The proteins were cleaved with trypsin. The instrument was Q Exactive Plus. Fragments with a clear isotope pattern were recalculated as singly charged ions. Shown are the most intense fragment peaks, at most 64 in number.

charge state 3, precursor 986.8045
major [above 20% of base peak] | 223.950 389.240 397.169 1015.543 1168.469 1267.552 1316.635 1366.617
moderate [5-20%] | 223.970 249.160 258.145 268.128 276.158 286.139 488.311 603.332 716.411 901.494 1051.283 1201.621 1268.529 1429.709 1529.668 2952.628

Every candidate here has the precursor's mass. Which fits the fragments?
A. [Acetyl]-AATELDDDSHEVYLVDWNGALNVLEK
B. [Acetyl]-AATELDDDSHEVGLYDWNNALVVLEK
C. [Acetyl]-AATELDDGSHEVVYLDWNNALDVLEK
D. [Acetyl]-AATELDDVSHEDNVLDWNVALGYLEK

C, sequence [Acetyl]-AATELDDGSHEVVYLDWNNALDVLEK.

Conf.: almost certain
What each peak is: 1366.617 -> b13, 1316.635 -> y11, 1267.552 -> b12, 1168.469 -> b11, 1015.543 -> y9, 389.240 -> y3, 397.169 -> b4-H2O, 901.494 -> y8, 1201.621 -> y10, 268.128 -> b3-H2O, 258.145 -> a3, 1529.668 -> b14, 603.332 -> y5, 286.139 -> b3, 1429.709 -> y12, 276.158 -> y2, 716.411 -> y6, 488.311 -> y4